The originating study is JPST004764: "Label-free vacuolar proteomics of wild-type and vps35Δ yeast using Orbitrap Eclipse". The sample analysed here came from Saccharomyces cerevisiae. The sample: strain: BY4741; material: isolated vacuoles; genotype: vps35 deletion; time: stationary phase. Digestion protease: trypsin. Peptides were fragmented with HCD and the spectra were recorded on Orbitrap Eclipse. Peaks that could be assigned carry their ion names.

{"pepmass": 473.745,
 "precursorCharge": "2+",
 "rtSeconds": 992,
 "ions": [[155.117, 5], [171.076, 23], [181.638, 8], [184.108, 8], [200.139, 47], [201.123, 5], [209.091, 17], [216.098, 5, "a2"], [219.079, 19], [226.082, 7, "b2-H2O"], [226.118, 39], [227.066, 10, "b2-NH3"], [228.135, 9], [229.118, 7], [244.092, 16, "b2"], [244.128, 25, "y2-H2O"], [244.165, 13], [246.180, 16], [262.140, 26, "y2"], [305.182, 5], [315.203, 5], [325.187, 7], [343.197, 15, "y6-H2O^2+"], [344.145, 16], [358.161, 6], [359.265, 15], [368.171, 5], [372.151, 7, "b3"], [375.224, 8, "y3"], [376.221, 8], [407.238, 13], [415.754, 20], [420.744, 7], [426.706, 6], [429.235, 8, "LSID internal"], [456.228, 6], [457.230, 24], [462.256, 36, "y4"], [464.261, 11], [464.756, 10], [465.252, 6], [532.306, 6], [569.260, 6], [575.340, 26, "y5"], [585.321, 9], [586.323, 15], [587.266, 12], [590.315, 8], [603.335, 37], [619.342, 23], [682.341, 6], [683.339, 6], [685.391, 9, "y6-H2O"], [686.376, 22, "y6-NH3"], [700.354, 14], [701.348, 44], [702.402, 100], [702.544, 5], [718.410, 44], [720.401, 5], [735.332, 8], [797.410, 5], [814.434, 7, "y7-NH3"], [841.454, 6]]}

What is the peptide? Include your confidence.
DQQLSIDK [almost certain]

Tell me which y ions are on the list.
y2, y3, y4 and y5.

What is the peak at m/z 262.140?
m/z: 262.140 | Ion: y2 | Description: the last 2 residues (DK), charge 1+

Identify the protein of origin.
Chromatin structure-remodeling complex protein RSC3 (RSC3, Q06639), residues 595 to 602.